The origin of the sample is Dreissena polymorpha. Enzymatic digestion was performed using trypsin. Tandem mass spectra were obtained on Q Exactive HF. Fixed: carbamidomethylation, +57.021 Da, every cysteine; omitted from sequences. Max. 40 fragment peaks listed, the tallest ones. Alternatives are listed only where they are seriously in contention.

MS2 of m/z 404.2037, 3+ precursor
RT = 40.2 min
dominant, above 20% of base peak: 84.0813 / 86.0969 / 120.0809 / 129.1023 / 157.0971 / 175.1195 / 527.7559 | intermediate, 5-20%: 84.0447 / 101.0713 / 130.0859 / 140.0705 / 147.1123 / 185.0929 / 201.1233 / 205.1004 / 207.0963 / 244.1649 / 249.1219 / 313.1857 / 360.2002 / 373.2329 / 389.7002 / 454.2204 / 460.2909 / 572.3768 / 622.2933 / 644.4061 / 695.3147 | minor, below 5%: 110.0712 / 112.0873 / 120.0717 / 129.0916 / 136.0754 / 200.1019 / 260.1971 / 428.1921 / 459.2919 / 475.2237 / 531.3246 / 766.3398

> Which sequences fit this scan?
{"GVFERFDANR": "secure"}

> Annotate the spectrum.
175.1195 y1, 360.2002 y3, 475.2237 y4, 622.2933 y5, 389.7002 y6++, 454.2204 y7++, 527.7559 y8++, 157.0971 b2, 129.1023 a2, 84.0447 imm E-H2O, 112.0873 imm R-NH3, 120.0809 imm F